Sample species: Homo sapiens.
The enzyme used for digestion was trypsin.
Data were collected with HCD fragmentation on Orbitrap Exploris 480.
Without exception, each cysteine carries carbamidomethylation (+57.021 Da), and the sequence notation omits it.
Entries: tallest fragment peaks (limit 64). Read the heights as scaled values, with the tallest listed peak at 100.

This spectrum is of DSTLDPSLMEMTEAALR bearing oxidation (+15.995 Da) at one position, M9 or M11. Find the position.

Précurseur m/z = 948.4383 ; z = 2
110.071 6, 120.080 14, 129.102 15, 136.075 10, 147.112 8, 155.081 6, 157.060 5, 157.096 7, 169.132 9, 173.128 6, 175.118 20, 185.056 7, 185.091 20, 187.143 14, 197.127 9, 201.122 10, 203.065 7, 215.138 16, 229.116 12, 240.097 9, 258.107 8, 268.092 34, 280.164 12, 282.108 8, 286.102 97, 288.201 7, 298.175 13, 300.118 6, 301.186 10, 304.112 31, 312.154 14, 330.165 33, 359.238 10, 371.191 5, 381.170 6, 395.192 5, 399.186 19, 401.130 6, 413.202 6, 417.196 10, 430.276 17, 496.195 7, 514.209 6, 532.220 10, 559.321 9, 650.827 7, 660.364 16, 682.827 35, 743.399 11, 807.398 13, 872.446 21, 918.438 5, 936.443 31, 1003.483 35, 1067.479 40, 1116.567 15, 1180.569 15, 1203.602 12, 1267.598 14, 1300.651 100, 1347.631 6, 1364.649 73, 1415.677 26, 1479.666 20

Ion(s) y7+ at 807.398 and y8+ at 936.443: match for M11, no match for M9. M11 is the modified position, so the peptide reads DSTLDPSLMEM(+15.99)TEAALR.

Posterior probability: 0.99
What each peak is: 157.096 is int PS-CO; 173.128 is int SL-CO; 175.118 is y1+; 185.056 is b2-H2O+; 185.091 is int PS; 187.143 is int TL-CO; 197.127 is int TL-H2O; 201.122 is int SL; 203.065 is b2+; 215.138 is int TL; 229.116 is int LD; 280.164 is int PSL-H2O; 282.108 is int DPS-H2O; 286.102 is b3-H2O+; 288.201 is y2+; 298.175 is int PSL; 300.118 is int DPS; 304.112 is b3+; 312.154 is int TLD-H2O; 330.165 is int TLD; 359.238 is y3+; 399.186 is b4-H2O+; 413.202 is int LDPS; 417.196 is b4+; 430.276 is y4+; 514.209 is b5-H2O+; 532.220 is b5+; 559.321 is y5+; 650.827 is y12-CH4SO++; 660.364 is y6+; 682.827 is y12++; 743.399 is y7-CH4SO+; 807.398 is y7+; 872.446 is y8-CH4SO+; 918.438 is y8-H2O+; 936.443 is y8+; 1003.483 is y9-CH4SO+; 1067.479 is y9+; 1116.567 is y10-CH4SO+; 1180.569 is y10+; 1203.602 is y11-CH4SO+; 1267.598 is y11+; 1300.651 is y12-CH4SO+; 1347.631 is y12-NH3+; 1364.649 is y12+; 1415.677 is y13-CH4SO+; 1479.666 is y13+